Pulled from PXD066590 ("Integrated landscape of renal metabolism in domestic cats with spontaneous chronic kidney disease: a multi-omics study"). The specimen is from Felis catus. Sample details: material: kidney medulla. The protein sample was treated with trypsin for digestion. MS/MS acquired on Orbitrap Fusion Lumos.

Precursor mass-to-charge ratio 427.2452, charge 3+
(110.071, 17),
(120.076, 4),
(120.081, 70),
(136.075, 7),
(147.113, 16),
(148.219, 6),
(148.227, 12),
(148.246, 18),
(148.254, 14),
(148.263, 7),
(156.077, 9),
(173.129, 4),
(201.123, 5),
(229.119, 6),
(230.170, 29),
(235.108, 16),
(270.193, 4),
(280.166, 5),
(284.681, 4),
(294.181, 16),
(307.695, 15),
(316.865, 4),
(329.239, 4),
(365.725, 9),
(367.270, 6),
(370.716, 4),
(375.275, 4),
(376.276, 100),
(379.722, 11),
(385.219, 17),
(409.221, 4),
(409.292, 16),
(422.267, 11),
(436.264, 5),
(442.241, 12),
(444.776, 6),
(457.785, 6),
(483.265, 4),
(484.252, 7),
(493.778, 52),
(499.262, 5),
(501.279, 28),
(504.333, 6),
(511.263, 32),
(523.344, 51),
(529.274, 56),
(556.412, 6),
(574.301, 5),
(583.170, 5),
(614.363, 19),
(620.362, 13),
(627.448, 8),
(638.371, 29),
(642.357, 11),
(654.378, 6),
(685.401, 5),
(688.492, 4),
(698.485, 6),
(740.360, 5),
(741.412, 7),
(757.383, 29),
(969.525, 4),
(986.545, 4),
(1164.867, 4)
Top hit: RLDGSLDFK(tmt) (prob. 0.99)
Elemental formula: C54[13C]4H95N14[15N]O17 | Monoisotopic mass: 1278.7135 Da | Precursor mass error: +0.2 ppm | Bond coverage: 7 of 8 | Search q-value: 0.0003 | Stretches of unproven order: R1-L2
Marked peaks: 120.08 [imm(F)], 173.13 [int SL-CO], 201.12 [int SL], 229.12 [int LD], 230.17 [cleaved tag], 270.19 [b2], 376.28 [y1], 385.22 [b3], 442.24 [b4], 501.28 [a5], 511.26 [b5-H2O], 523.34 [y2], 529.27 [b5], 614.36 [a6], 620.36 [y3-H2O], 638.37 [y3], 642.36 [b6], 740.36 [b7-NH3], 757.38 [b7]